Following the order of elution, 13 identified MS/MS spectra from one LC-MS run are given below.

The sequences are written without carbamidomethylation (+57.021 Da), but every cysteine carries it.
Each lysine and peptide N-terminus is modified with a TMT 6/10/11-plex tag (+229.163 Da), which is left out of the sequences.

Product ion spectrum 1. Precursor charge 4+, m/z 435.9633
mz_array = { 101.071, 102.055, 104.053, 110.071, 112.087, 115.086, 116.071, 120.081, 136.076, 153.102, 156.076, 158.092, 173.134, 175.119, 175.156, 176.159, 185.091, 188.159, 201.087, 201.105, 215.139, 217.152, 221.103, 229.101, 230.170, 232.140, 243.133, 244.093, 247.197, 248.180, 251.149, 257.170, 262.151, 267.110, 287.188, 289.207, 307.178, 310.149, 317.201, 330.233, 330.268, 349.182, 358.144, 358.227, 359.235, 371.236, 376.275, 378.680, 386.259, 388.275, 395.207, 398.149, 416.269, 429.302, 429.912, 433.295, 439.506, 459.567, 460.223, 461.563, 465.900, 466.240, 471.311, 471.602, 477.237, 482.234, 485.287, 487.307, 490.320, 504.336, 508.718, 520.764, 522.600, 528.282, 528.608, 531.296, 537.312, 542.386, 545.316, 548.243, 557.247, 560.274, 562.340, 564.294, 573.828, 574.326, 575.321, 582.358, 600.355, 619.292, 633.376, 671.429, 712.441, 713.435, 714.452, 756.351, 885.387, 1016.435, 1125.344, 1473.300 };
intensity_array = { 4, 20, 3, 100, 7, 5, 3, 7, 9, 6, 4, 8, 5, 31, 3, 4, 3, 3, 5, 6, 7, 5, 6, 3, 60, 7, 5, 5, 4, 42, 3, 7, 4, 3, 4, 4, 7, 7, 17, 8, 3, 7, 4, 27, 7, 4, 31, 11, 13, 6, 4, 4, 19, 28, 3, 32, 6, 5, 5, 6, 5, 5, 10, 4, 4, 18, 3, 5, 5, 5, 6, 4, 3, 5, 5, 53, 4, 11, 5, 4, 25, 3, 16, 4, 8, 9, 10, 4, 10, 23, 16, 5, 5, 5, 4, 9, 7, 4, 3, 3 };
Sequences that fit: {"SVDPPMEHHSYGR": "99%"}
Assignments: 102.055 [E immonium]; 104.053 [M immonium]; 110.071 [H immonium]; 112.087 [R-NH3 immonium]; 136.076 [Y immonium]; 158.092 [y1-NH3]; 175.119 [y1]; 230.170 [cleaved tag]; 232.140 [y2]; 289.207 [a1]; 310.149 [y5++]; 317.201 [b1]; 358.144 [PME internal]; 378.680 [y6++]; 388.275 [a2]; 395.207 [y3]; 398.149 [MEH internal]; 416.269 [b2]; 482.234 [y4]; 508.718 [y8++]; 531.296 [b3]; 548.243 [y9-H2O++]; 557.247 [y9++]; 619.292 [y5]; 756.351 [y6]; 885.387 [y7]; 1016.435 [y8]

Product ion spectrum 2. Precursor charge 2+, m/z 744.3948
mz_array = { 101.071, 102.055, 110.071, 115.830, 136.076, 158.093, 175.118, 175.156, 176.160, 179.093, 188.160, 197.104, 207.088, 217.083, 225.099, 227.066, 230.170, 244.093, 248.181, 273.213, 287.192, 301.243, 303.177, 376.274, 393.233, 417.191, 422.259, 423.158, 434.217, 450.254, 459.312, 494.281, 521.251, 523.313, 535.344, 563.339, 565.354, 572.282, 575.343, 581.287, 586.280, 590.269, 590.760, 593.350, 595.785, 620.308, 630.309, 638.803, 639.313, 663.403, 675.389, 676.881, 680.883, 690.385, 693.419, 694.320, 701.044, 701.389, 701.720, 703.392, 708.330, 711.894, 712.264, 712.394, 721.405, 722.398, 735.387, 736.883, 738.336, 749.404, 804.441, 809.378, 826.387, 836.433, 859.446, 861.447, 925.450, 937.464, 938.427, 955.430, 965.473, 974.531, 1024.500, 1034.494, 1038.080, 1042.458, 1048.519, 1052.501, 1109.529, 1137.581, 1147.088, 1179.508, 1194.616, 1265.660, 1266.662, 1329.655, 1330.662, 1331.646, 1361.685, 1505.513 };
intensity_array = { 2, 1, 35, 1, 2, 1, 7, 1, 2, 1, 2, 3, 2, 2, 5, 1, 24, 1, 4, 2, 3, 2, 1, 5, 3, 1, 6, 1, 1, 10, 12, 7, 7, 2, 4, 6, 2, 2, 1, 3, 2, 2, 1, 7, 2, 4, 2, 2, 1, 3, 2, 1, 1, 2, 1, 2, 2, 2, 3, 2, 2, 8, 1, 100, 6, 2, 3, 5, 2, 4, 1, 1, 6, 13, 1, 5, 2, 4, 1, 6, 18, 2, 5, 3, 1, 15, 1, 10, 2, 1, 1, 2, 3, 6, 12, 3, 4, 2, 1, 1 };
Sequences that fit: {"GYIGETDM(ox)K": "90%"}
Assignments: 102.055 [E immonium]; 136.076 [Y immonium]; 230.170 [cleaved tag]; 287.192 [b1]; 376.274 [y1]; 422.259 [a2]; 450.254 [b2]; 459.312 [y2-CH4SO]; 523.313 [y2]; 535.344 [a3]; 563.339 [b3]; 675.389 [y4-CH4SO]; 712.394 [precursor-CH4SO++]; 721.405 [a5]; 735.387 [precursor-H2O++]; 749.404 [b5]; 861.447 [y6-CH4SO]; 925.450 [y6]; 965.473 [b7]; 974.531 [y7-CH4SO]; 1048.519 [b8-CH4SO]

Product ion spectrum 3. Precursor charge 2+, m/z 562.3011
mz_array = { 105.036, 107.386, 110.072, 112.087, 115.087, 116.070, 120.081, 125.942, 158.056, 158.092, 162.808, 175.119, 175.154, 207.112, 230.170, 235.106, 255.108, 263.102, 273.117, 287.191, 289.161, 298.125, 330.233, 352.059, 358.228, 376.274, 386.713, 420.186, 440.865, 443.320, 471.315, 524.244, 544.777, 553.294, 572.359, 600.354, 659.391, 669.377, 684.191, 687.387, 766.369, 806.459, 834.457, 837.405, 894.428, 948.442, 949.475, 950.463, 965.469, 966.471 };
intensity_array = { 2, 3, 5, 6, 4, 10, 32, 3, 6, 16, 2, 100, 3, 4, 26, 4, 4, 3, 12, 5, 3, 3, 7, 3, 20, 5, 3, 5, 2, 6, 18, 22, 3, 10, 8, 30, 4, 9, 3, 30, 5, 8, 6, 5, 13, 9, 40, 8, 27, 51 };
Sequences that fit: {"GALESFDR": "99%"}
Assignments: 112.087 [R-NH3 immonium]; 120.081 [F immonium]; 158.092 [y1-NH3]; 175.119 [y1]; 207.112 [SF-CO internal]; 230.170 [cleaved tag]; 235.106 [SF internal]; 263.102 [FD internal]; 273.117 [y2-NH3]; 287.191 [b1]; 330.233 [a2]; 358.228 [b2]; 420.186 [y3-NH3]; 443.320 [a3]; 471.315 [b3]; 524.244 [y4]; 553.294 [precursor-H2O++]; 572.359 [a4]; 600.354 [b4]; 659.391 [a5]; 669.377 [b5-H2O]; 687.387 [b5]; 766.369 [y6]; 806.459 [a6]; 834.457 [b6]; 837.405 [y7]; 949.475 [b7]

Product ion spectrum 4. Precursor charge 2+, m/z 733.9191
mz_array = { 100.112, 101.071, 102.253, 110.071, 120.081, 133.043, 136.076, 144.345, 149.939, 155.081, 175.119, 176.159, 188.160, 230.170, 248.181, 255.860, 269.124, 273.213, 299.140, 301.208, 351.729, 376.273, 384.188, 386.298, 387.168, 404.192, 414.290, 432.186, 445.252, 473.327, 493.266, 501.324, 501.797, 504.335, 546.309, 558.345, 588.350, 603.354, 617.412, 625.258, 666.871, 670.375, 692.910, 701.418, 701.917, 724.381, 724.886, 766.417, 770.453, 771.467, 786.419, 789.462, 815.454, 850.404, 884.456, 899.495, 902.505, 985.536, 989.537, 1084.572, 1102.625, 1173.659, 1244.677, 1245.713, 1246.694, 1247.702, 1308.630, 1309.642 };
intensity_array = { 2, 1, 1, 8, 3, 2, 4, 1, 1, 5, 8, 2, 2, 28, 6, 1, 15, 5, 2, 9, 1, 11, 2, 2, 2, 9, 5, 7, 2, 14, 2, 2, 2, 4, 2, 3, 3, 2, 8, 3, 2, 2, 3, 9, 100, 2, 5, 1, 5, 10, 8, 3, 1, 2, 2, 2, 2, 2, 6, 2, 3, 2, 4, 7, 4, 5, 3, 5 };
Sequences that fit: {"ALSSM(ox)DLQK": "99%"}
Assignments: 101.071 [Q immonium]; 230.170 [cleaved tag]; 273.213 [a1]; 301.208 [b1]; 376.273 [y1]; 386.298 [a2]; 414.290 [b2]; 473.327 [a3]; 501.324 [b3]; 504.335 [y2]; 588.350 [b4]; 617.412 [y3]; 701.917 [precursor-CH4SO++]; 786.419 [b6-CH4SO]; 850.404 [b6]; 899.495 [b7-CH4SO]; 902.505 [y6-CH4SO]; 989.537 [y7-CH4SO]; 1102.625 [y8-CH4SO]

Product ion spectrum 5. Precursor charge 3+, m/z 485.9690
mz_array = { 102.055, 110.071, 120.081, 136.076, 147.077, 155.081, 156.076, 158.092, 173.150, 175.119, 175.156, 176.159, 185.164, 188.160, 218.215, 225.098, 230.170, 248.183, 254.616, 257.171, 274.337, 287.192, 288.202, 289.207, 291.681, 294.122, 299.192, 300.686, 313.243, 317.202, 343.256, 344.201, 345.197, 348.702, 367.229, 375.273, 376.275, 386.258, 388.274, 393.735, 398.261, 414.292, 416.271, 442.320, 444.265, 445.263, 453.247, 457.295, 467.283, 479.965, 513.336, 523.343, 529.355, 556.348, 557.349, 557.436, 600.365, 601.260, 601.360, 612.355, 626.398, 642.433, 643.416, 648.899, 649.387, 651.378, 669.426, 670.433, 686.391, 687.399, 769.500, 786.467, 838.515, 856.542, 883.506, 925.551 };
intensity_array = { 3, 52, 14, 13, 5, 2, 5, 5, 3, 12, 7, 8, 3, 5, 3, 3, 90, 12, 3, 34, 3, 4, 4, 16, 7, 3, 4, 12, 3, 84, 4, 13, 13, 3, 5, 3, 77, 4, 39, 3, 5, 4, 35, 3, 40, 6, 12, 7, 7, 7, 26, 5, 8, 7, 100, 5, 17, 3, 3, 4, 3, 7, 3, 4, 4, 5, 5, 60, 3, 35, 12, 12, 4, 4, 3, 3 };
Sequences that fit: {"DVLIVSSHK": "99%"}
Assignments: 110.071 [H immonium]; 225.098 [SH internal]; 230.170 [cleaved tag]; 257.171 [y2++]; 291.681 [y3-H2O++]; 300.686 [y3++]; 317.202 [a1]; 344.201 [y4++]; 345.197 [b1]; 376.275 [y1]; 393.735 [y5++]; 416.271 [a2]; 444.265 [b2]; 479.965 [precursor-H2O+++]; 513.336 [y2]; 529.355 [a3]; 557.349 [b3]; 600.365 [y3]; 670.433 [b4]; 687.399 [y4]; 769.500 [b5]; 786.467 [y5]; 838.515 [b6-H2O]; 925.551 [b7-H2O]

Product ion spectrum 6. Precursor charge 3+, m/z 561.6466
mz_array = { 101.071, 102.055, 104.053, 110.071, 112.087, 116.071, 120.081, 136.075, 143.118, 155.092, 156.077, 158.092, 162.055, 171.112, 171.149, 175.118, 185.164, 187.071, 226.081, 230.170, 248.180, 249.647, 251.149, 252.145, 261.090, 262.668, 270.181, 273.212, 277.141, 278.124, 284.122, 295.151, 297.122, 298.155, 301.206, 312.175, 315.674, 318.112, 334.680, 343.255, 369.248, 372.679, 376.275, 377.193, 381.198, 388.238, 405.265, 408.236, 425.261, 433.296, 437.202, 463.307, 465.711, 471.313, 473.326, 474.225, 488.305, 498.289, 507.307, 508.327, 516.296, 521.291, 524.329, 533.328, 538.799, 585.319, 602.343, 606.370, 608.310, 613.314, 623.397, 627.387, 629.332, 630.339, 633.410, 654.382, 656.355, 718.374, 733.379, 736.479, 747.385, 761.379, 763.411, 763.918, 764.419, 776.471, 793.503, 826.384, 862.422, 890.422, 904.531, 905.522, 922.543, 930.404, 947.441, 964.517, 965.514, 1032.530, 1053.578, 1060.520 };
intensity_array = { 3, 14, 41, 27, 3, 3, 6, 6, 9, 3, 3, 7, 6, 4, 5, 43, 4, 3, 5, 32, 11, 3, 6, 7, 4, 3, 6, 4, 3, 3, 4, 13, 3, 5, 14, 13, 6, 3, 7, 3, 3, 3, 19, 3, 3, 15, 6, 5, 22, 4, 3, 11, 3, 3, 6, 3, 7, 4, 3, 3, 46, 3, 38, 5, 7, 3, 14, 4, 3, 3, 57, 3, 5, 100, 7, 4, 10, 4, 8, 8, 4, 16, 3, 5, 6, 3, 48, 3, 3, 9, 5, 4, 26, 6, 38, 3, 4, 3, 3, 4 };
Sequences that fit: {"ASQNMEGIVVLHR": "99%"}
Assignments: 101.071 [Q immonium]; 102.055 [E immonium]; 104.053 [M immonium]; 110.071 [H immonium]; 112.087 [R-NH3 immonium]; 143.118 [GI-CO internal]; 158.092 [y1-NH3]; 171.112 [GI internal]; 175.118 [y1]; 187.071 [EG internal]; 230.170 [cleaved tag]; 251.149 [LH internal]; 261.090 [ME internal]; 262.668 [y4++]; 270.181 [GIV internal]; 273.212 [a1]; 295.151 [y2-NH3]; 301.206 [b1]; 312.175 [y2]; 318.112 [MEG internal]; 369.248 [GIVV internal]; 388.238 [b2]; 408.236 [y3-NH3]; 425.261 [y3]; 488.305 [a3]; 498.289 [b3-H2O]; 507.307 [y4-NH3]; 516.296 [b3]; 524.329 [y4]; 602.343 [a4]; 606.370 [y5-NH3]; 613.314 [b4-NH3]; 623.397 [y5]; 630.339 [b4]; 733.379 [a5]; 736.479 [y6]; 761.379 [b5]; 776.471 [y7-NH3]; 793.503 [y7]; 862.422 [a6]; 890.422 [b6]; 904.531 [y8-H2O]; 905.522 [y8-NH3]; 922.543 [y8]; 947.441 [b7]; 1032.530 [a8]; 1053.578 [y9]; 1060.520 [b8]

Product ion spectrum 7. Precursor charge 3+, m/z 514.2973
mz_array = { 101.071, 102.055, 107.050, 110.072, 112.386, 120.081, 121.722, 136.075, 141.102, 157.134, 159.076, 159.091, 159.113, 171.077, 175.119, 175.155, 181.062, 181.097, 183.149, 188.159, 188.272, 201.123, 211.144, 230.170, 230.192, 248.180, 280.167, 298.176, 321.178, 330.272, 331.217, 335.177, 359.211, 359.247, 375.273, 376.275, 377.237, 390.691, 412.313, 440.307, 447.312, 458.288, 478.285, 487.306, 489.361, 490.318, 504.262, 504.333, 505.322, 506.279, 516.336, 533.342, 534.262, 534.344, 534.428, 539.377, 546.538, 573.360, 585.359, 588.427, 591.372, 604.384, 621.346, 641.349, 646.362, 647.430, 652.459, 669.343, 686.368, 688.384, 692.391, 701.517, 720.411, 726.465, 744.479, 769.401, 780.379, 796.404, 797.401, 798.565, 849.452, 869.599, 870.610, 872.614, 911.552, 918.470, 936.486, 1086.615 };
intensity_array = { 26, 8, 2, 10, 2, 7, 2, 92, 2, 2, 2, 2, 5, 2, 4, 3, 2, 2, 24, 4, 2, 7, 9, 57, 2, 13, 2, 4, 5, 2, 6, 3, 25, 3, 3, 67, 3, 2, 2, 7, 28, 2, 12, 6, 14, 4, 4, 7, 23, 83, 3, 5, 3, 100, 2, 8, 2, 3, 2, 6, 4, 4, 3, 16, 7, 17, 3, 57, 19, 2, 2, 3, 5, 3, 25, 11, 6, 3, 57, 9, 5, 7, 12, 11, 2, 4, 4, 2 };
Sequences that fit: {"EFYQPLSAK": "99%"}
Assignments: 101.071 [Q immonium]; 102.055 [E immonium]; 120.081 [F immonium]; 136.075 [Y immonium]; 159.076 [SA internal]; 183.149 [PL-CO internal]; 201.123 [LS internal]; 211.144 [PL internal]; 230.170 [cleaved tag]; 280.167 [PLS-H2O internal]; 298.176 [PLS internal]; 331.217 [a1]; 359.211 [b1]; 359.247 [y1-NH3]; 376.275 [y1]; 447.312 [y2]; 478.285 [a2]; 506.279 [b2]; 516.336 [y3-H2O]; 534.344 [y3]; 641.349 [a3]; 647.430 [y4]; 669.343 [b3]; 726.465 [y5-H2O]; 744.479 [y5]; 769.401 [a4]; 780.379 [b4-NH3]; 797.401 [b4]

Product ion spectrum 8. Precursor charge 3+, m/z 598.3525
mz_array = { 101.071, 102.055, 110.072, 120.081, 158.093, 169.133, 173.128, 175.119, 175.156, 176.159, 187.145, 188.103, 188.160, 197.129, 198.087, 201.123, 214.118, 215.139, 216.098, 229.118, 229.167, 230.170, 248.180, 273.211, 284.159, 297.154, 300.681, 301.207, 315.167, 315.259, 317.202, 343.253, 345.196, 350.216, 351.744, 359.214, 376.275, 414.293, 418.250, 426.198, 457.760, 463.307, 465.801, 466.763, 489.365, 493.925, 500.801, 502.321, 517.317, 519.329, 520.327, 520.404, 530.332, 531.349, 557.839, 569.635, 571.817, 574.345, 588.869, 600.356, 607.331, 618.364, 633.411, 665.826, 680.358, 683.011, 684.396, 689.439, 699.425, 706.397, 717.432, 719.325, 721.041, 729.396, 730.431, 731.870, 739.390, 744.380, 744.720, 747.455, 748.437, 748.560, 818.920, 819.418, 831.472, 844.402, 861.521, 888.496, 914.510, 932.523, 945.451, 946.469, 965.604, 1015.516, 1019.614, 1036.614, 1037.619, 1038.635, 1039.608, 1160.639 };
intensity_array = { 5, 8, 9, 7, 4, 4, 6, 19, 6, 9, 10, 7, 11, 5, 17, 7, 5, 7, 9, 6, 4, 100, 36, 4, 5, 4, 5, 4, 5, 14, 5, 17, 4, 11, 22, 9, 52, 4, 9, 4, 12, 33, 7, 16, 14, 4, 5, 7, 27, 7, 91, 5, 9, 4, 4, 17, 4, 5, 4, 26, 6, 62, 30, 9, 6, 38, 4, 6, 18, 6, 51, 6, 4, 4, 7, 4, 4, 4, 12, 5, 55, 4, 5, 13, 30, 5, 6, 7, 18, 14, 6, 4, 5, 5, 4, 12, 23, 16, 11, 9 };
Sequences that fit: {"STVTVNTIDLGSK": "99%"}
Assignments: 173.128 [TV-CO internal]; 187.145 [TI-CO internal]; 188.103 [NT-CO internal]; 197.129 [TI-H2O internal]; 198.087 [NT-H2O internal]; 201.123 [TV internal]; 214.118 [VN internal]; 215.139 [TI internal]; 216.098 [NT internal]; 229.118 [ID internal]; 230.170 [cleaved tag]; 297.154 [TVN-H2O internal]; 315.167 [TVN internal]; 317.202 [b1]; 376.275 [y1]; 418.250 [b2]; 463.307 [y2]; 502.321 [y3-H2O]; 517.317 [b3]; 520.327 [y3]; 600.356 [b4-H2O]; 618.364 [b4]; 633.411 [y4]; 689.439 [a5]; 699.425 [b5-H2O]; 717.432 [b5]; 730.431 [y5-H2O]; 748.437 [y5]; 831.472 [b6]; 861.521 [y6]; 914.510 [b7-H2O]; 932.523 [b7]; 1160.639 [b9]

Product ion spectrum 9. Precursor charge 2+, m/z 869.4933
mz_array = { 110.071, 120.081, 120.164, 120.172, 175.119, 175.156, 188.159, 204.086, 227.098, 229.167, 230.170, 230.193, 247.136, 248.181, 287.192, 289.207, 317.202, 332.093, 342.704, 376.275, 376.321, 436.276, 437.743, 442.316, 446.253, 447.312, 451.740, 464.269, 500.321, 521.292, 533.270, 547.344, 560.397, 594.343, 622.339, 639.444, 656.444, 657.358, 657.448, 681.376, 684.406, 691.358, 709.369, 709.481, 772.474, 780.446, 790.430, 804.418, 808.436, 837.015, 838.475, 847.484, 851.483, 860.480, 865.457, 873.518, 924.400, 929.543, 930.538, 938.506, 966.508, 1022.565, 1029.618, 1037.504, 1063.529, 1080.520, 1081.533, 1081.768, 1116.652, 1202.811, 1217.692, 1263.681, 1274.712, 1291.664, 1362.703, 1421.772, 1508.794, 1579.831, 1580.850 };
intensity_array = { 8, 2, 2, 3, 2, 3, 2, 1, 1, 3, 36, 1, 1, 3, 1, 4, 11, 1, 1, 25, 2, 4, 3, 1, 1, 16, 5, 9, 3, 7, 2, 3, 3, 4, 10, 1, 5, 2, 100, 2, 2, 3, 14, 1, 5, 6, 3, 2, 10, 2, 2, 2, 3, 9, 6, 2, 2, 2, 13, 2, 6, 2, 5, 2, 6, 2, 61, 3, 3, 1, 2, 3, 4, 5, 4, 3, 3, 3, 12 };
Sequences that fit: {"SFGTSVGTDPLAK": "99%"}
Assignments: 120.081 [F immonium]; 230.170 [cleaved tag]; 289.207 [a1]; 317.202 [b1]; 376.275 [y1]; 436.276 [a2]; 446.253 [b2-H2O]; 447.312 [y2]; 464.269 [b2]; 521.292 [b3]; 560.397 [y3]; 594.343 [a4]; 622.339 [b4]; 657.448 [y4]; 681.376 [a5]; 691.358 [b5-H2O]; 709.369 [b5]; 772.474 [y5]; 780.446 [a6]; 790.430 [b6-H2O]; 808.436 [b6]; 860.480 [precursor-H2O++]; 865.457 [b7]; 873.518 [y6]; 930.538 [y7]; 938.506 [a8]; 966.508 [b8]; 1029.618 [y8]; 1063.529 [b9-H2O]; 1081.533 [b9]; 1116.652 [y9]; 1217.692 [y10]; 1263.681 [a11]; 1274.712 [y11]; 1291.664 [b11]; 1362.703 [b12]; 1421.772 [y12]

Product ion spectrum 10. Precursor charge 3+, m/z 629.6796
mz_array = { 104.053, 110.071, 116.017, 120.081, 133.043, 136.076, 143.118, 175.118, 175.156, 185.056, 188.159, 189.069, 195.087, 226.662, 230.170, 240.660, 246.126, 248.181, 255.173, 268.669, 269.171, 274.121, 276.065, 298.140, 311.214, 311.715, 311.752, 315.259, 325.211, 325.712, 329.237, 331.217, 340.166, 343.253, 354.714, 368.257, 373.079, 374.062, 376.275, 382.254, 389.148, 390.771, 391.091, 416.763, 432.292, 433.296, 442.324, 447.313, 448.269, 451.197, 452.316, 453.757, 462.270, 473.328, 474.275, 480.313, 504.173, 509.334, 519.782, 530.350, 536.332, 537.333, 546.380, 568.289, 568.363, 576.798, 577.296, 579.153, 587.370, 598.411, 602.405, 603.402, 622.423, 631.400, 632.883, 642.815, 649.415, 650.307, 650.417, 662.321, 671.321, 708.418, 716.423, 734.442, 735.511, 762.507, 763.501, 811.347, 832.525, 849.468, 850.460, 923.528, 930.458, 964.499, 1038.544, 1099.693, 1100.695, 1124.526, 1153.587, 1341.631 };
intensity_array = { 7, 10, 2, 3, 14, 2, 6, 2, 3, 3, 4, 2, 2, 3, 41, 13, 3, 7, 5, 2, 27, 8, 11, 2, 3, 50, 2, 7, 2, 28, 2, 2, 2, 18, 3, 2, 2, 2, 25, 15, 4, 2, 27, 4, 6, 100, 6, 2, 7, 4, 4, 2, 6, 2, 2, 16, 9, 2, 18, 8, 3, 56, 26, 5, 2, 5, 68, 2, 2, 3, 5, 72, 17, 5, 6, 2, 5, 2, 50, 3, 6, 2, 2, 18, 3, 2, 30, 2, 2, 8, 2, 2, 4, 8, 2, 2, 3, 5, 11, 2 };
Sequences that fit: {"LHGILCDDMGLGK": "99%"}
Assignments: 104.053 [M immonium]; 110.071 [H immonium]; 133.043 [C(cam) immonium]; 189.069 [MG internal]; 195.087 [HG internal]; 230.170 [cleaved tag]; 240.660 [b2++]; 246.126 [LC-CO internal]; 269.171 [b3++]; 274.121 [LC internal]; 276.065 [CD internal]; 315.259 [a1]; 325.712 [b4++]; 343.253 [b1]; 376.275 [y1]; 382.254 [b5++]; 389.148 [LCD internal]; 391.091 [CDD internal]; 433.296 [y2]; 452.316 [a2]; 462.270 [b6++]; 480.313 [b2]; 504.173 [LCDD internal]; 509.334 [a3]; 519.782 [b7++]; 537.333 [b3]; 546.380 [y3]; 568.289 [b8-H2O++]; 577.296 [b8++]; 603.402 [y4]; 622.423 [a4]; 642.815 [b9++]; 650.417 [b4]; 662.321 [b10-H2O++]; 671.321 [b10++]; 734.442 [y5]; 735.511 [a5]; 763.501 [b5]; 849.468 [y6]; 923.528 [b6]; 964.499 [y7]; 1124.526 [y8]; 1153.587 [b8]

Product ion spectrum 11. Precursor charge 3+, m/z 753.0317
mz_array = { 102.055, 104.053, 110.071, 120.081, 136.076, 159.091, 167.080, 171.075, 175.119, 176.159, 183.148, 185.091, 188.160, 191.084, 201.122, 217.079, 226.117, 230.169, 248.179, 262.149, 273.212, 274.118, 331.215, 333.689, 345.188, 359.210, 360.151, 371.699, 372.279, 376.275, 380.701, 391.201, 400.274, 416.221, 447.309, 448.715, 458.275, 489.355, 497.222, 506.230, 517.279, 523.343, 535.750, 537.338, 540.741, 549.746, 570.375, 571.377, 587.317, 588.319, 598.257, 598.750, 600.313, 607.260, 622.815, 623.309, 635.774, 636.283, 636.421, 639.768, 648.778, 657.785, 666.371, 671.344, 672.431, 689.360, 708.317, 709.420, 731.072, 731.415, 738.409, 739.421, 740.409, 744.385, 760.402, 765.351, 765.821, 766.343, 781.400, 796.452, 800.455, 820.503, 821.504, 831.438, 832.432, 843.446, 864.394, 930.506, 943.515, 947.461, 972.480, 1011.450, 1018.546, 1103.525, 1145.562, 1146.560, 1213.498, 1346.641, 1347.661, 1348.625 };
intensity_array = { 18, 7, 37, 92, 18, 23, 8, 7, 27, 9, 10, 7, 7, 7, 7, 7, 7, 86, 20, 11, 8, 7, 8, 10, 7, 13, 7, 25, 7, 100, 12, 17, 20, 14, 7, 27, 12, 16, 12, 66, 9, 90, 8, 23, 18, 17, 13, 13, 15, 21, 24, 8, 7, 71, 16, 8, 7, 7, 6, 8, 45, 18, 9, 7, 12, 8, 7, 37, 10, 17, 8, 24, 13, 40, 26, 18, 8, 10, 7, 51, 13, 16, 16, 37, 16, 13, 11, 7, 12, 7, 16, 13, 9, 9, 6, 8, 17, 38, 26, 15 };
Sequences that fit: {"GIHEDDDSDTFSWFK": "99%"}
Assignments: 102.055 [E immonium]; 110.071 [H immonium]; 120.081 [F immonium]; 159.091 [W immonium]; 217.079 [DT internal]; 230.169 [cleaved tag]; 274.118 [SW internal]; 333.689 [b4++]; 372.279 [a2]; 376.275 [y1]; 391.201 [b5++]; 400.274 [b2]; 448.715 [b6++]; 497.222 [b7-H2O++]; 506.230 [b7++]; 523.343 [y2]; 537.338 [b3]; 540.741 [b8-H2O++]; 549.746 [b8++]; 598.257 [b9-H2O++]; 607.260 [b9++]; 648.778 [b10-H2O++]; 657.785 [b10++]; 666.371 [b4]; 709.420 [y3]; 765.821 [b12-H2O++]; 781.400 [b5]; 796.452 [y4]; 943.515 [y5]; 1011.450 [b7]; 1213.498 [b9]

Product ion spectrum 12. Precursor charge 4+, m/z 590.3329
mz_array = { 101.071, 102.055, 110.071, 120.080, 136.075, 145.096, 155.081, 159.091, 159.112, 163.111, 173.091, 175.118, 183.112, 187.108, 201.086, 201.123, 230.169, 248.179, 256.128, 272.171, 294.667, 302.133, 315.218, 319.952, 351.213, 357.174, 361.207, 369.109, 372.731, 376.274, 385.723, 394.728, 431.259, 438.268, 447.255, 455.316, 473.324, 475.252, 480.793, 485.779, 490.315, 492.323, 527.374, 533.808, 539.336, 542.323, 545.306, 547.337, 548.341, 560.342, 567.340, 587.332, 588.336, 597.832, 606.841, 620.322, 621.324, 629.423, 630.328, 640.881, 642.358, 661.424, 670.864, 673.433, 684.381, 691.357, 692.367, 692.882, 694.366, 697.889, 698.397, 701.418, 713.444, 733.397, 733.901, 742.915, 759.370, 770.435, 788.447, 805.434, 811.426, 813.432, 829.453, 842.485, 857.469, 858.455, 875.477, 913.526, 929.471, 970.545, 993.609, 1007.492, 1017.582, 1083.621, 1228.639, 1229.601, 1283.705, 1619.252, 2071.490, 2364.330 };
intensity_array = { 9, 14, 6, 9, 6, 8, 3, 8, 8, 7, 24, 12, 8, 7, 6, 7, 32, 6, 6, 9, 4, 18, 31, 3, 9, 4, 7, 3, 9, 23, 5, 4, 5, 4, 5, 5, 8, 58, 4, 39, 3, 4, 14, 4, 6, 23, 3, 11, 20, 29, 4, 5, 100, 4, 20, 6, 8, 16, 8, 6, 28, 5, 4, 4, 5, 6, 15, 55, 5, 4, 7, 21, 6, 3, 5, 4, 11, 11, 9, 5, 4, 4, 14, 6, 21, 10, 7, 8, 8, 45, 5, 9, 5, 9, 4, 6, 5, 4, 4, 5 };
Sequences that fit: {"MNLISSVTAELPEDKPR": "99%"}
Assignments: 102.055 [E immonium]; 145.096 [TA-CO internal]; 155.081 [TA-H2O internal]; 159.112 [SV-CO internal]; 173.091 [TA internal]; 175.118 [y1]; 183.112 [IS-H2O internal]; 187.108 [SV internal]; 201.086 [AE internal]; 201.123 [IS internal]; 230.169 [cleaved tag]; 272.171 [y2]; 302.133 [TAE internal]; 315.218 [y3++]; 361.207 [b1]; 372.731 [y4++]; 447.255 [a2]; 455.316 [KP internal]; 475.252 [b2]; 485.779 [y6++]; 533.808 [y7-NH3++]; 542.323 [y7++]; 560.342 [a3]; 588.336 [b3]; 597.832 [y8-H2O++]; 606.841 [y8++]; 629.423 [y3]; 642.358 [y9++]; 692.882 [y10++]; 701.418 [b4]; 733.901 [y11-NH3++]; 770.435 [b5-H2O]; 788.447 [b5]; 829.453 [y13++]; 857.469 [b6-H2O]; 858.455 [b6-NH3]; 875.477 [b6]; 970.545 [y6]; 1083.621 [y7]; 1283.705 [y9]

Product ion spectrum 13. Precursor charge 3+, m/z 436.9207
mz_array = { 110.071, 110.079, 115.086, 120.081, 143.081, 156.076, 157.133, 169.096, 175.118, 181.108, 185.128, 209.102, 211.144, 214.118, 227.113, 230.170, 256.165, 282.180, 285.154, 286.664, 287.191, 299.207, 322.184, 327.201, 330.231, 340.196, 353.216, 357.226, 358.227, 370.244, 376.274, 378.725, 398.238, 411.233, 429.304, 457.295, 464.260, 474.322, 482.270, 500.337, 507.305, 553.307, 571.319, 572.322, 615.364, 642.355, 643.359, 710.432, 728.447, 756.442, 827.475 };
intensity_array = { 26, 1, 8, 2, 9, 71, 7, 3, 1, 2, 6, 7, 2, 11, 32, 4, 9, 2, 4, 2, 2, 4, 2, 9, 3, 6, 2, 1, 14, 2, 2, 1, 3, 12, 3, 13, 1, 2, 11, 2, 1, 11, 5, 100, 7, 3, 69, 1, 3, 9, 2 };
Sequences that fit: {"GLDQLSPPPR": "90%"}
Assignments: 175.118 [y1]; 230.170 [cleaved tag]; 287.191 [b1]; 553.307 [y5]; 615.364 [a4]; 643.359 [b4]; 728.447 [a5]; 756.442 [b5]

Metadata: Organism(s): Gallus gallus. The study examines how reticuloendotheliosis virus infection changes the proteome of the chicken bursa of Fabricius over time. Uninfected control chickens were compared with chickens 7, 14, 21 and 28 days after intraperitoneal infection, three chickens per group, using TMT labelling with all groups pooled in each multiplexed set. Recorded for this sample: strain: specific-pathogen-free chicken; material: bursa of Fabricius; fraction: 5. Digestion enzyme: trypsin. Note that the data were acquired on Q Exactive Plus with HCD fragmentation.